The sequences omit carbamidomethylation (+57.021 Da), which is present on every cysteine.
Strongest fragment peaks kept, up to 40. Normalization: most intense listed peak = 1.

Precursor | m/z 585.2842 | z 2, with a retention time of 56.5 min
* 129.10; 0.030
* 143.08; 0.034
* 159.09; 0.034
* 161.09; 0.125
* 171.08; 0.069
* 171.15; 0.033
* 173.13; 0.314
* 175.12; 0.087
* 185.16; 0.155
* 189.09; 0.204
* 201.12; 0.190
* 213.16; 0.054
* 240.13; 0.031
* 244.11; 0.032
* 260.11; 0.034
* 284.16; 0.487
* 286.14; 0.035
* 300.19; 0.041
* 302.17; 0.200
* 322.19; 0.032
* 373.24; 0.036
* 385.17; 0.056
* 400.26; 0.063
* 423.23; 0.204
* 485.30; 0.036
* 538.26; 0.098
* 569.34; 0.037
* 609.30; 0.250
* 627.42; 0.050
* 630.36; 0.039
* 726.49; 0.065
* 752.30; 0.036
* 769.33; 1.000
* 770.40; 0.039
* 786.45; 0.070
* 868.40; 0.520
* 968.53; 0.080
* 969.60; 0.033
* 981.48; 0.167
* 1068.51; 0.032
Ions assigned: 769.33 is y6; 868.40 is y7; 284.16 is b3-18; 173.13 is int. SL-28; 609.30 is y5; 423.23 is y3; 189.09 is b2; 302.17 is b3; 201.12 is int. SL; 981.48 is y8; 185.16 is int. LV-28; 161.09 is a2; 538.26 is y4; 175.12 is y1; 171.08 is b2-18; 385.17 is y6^2+; 213.16 is int. LV; 300.19 is int. SLV; 752.30 is y6-17; 260.11 is int. VC; 1068.51 is y9; 322.19 is y2
Peptide call: TSLVCADTFR
Confidence: 99%
Competing matches: none in contention
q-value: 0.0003
Protein: signal-recognition-particle GTPase (A0A0F7SS59)
Position in protein: 152-161

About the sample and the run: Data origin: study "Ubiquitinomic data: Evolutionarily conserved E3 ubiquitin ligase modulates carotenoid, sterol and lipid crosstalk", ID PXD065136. Species of origin: Phaffia rhodozyma. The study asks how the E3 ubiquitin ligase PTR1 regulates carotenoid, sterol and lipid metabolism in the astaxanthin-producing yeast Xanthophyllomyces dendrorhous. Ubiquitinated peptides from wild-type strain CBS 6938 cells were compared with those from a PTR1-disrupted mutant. Recorded for this sample: strain: CBS 6938; material: cells; time: 12 h culture; extract: K-ε-GG ubiquitin remnant peptide enrichment. Protein digestion was performed with trypsin. MS2 spectra: HCD, acquired on Q Exactive HF-X.